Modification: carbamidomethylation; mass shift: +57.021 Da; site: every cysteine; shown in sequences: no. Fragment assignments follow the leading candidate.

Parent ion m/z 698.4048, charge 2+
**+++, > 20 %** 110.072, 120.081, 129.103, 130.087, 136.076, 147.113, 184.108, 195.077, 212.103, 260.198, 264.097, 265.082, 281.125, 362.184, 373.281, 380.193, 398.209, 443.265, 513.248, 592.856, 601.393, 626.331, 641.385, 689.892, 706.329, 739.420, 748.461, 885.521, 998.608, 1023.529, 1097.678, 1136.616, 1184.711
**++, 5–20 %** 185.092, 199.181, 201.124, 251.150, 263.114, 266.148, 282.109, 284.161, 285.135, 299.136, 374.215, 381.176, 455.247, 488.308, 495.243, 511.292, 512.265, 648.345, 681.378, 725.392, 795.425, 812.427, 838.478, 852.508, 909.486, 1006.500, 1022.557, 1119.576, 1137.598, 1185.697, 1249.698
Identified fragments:
* 147.113 = y1 +K
* 260.198 = y2 +I
* 373.281 = y3 +L
* 488.308 = y4 +D
* 601.393 = y5 +I
* 748.461 = y6 +F
* 885.521 = y7 +H
* 443.265 = y7 2+
* 998.608 = y8 +I
* 1097.678 = y9 +V
* 1184.711 = y10 +S
* 592.856 = y10 2+
* 641.385 = y11 2+ +P
* 212.103 = b2 +NP
* 299.136 = b3 +S
* 398.209 = b4 +V
* 511.292 = b5 +I
* 648.345 = b6 +H
* 795.425 = b7 +F
* 1023.529 = b9 +ID
* 512.265 = b9 2+
* 1136.616 = b10 +L
* 1249.698 = b11 +I
* 129.103 = y1-H2O
* 130.087 = y1-NH3
* 195.077 = b2-NH3
* 281.125 = b3-H2O
* 282.109 = b3-NH3
* 380.193 = b4-H2O
* 381.176 = b4-NH3
* 1006.500 = b9-NH3
* 1119.576 = b10-NH3
* 184.108 = a2
* 689.892 = precursor-NH3 2+
* 185.092 = int(PS)
* 251.150 = int(IH)
* 266.148 = int(PSV-H2O)
* 284.161 = int(PSV)
* 285.135 = int(HF)
* 513.248 = int(HFID)
* 681.378 = int(PSVIHF)
* 110.072 = immonium H
* 120.081 = immonium F
Likeliest peptide: NPSVIHFIDLIK
Reliability: 0.99
Mass error: +2.0 ppm
From protein: Osmiophilic body protein G377 (PF3D7_1250100, Q8I4T3)
Position in protein: 2123-2134
Organism: Plasmodium falciparum
Measured neutral mass: 1394.795 Da
Residues whose order the peaks leave open: none

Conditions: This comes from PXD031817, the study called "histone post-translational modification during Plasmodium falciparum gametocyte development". organism=Plasmodium falciparum 3D7. Saponin-released gametocytes lysed in Triton buffer; histones acid-extracted (0.25 M HCl), TCA-precipitated, separated by SDS-PAGE, three gel slices digested with trypsin, chymotrypsin or elastase; NanoAcquity nanoLC coupled to Q Exactive Plus Orbitrap MS/MS. Conditions of this sample: strain: 3D7; material: gametocytes; extract: acid-extracted histones, in-gel digest. Proteolysis: trypsin. The instrument was Q Exactive Plus.